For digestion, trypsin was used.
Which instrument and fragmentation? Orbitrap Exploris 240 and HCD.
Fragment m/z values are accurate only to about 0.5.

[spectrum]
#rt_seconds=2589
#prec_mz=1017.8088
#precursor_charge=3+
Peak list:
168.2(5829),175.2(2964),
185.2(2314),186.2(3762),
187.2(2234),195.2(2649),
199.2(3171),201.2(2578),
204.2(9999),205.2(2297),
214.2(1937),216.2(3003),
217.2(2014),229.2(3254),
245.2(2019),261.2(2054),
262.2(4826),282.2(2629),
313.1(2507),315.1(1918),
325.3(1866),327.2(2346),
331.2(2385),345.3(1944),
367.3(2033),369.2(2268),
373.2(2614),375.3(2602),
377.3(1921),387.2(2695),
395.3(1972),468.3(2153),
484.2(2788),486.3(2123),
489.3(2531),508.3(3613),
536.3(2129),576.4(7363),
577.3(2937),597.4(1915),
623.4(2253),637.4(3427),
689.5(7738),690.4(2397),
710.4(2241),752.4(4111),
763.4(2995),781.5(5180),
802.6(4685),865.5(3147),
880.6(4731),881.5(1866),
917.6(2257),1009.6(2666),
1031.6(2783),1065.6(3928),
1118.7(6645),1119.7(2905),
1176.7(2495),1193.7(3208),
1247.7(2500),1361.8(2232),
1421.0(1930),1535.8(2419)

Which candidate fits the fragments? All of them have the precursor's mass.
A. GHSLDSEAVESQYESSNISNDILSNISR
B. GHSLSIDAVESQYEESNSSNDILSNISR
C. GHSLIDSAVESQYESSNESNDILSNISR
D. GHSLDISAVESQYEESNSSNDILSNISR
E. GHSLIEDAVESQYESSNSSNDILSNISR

C, which is GHSLIDSAVESQYESSNESNDILSNISR. b and y ions that find a matching peak: 16 for A, 20 for B, 24 for C, 21 for D and 19 for E.

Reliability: 0.99
Fragment assignments: 175.2 y1 | 262.2 y2 | 375.3 y3 | 489.3 y4 | 576.4 y5 | 689.5 y6 | 345.3 y6^2+ | 802.6 y7 | 917.6 y8 | 1031.6 y9 | 1118.7 y10 | 1247.7 y11 | 1361.8 y12 | 1535.8 y14 | 195.2 b2 | 282.2 b3 | 395.3 b4 | 508.3 b5 | 623.4 b6 | 710.4 b7 | 781.5 b8 | 880.6 b9 | 1009.6 b10 | 377.3 b4-18 | 763.4 b8-18 | 245.2 y2-17 or y4^2+ | 577.3 y5 isotope | 690.4 y6 isotope | 881.5 b9 isotope | 1119.7 y10 isotope